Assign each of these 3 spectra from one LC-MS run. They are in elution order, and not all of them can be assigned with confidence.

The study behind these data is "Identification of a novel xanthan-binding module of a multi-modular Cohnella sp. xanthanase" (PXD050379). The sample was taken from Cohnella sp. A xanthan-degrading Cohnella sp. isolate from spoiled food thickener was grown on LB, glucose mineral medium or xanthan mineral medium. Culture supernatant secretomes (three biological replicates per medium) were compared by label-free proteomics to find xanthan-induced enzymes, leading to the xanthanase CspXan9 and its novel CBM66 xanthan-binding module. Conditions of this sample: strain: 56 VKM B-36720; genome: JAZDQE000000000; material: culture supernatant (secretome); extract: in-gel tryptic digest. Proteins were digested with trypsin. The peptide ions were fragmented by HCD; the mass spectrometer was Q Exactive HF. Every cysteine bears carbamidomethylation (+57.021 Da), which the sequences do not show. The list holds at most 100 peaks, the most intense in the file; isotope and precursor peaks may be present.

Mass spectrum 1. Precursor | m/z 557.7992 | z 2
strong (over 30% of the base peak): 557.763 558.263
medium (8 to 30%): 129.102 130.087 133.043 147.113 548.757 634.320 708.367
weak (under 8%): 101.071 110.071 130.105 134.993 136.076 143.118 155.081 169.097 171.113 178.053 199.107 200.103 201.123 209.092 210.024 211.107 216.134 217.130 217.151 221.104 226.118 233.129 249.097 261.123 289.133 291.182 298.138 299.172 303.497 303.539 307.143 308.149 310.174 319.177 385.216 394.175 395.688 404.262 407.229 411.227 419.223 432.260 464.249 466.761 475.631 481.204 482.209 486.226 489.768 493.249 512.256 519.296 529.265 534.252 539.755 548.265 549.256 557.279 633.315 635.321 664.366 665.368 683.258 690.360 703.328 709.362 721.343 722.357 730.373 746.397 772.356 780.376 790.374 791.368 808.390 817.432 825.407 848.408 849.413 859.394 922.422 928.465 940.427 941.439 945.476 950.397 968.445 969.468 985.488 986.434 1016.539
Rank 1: EVRPPEPYK, 75%
Ion assignments: 129.10 is y1-H2O; 147.11 is y1; 708.37 is b6; 130.09 is y1-NH3; 407.23 is y3; 201.12 is a2; 633.32 is y5; 136.08 is Y immonium; 385.22 is b3; 310.17 is y2; 730.37 is y6; 690.36 is b6-H2O; 130.11 is y1-H2O isotope; 211.11 is b2-H2O; 233.13 is b4-NH3²⁺
Likely co-fragmented peptide: VAQALVDQSGK [z=2] - 171.11 is b2; 299.17 is b3; 419.22 is y4; 534.25 is y5; 746.40 is y7; 817.43 is y8

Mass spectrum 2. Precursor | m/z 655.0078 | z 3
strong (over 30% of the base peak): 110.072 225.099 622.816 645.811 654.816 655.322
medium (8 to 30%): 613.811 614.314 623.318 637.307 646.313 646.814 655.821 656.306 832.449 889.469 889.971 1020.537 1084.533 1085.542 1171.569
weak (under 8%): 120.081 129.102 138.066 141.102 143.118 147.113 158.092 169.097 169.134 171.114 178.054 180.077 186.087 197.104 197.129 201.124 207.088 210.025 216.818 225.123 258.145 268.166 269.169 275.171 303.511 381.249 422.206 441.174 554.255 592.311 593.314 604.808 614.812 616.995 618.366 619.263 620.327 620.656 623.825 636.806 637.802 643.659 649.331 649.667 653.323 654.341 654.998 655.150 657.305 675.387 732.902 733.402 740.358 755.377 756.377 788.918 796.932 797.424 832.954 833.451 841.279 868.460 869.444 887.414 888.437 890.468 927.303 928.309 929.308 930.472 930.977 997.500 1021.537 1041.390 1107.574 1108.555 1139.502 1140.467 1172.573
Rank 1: NANAQDAHEAIRPTSVLR, 90%
Ion assignments: 110.07 is H immonium; 889.47 is y16²⁺; 832.45 is y15²⁺; 637.31 is b12-H2O²⁺; 889.97 is y16²⁺ isotope; 732.90 is y13²⁺; 832.95 is y15²⁺ isotope; 796.93 is y14²⁺; 186.09 is b2; 158.09 is a2; 593.31 is y16³⁺; 649.33 is prec-NH3³⁺; 733.40 is y13²⁺ isotope; 675.39 is y12²⁺; 649.67 is prec-NH3³⁺ isotope; 833.45 is y15²⁺ 2nd isotope; 890.47 is y16²⁺ 2nd isotope; 617.00 is y17³⁺

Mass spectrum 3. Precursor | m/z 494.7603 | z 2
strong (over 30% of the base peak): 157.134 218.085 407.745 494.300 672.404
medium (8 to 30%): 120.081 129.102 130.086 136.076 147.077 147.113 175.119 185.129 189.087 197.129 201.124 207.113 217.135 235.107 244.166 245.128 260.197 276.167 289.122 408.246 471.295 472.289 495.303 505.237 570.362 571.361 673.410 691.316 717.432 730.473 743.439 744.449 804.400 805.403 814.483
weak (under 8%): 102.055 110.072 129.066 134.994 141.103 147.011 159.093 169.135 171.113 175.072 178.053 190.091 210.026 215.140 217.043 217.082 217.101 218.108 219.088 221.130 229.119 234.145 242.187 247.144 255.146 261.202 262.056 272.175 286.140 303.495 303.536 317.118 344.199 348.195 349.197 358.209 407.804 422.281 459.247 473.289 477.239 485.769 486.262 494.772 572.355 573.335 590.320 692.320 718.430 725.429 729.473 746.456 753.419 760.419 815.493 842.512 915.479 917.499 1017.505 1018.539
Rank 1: AILWNDTR, 90%
Ion assignments: 157.13 is a2; 804.40 is y6; 691.32 is y5; 185.13 is b2; 276.17 is y2; 505.24 is y4; 805.40 is y6 isotope; 175.12 is y1; 692.32 is y5 isotope; 159.09 is W immonium; 459.25 is y7²⁺
Likely co-fragmented peptide: SSPFVINPK [z=2] - 147.11 is y1; 175.07 is b2; 244.17 is y2; 358.21 is y3; 471.30 is y4; 570.36 is y5; 717.43 is y6; 814.48 is y7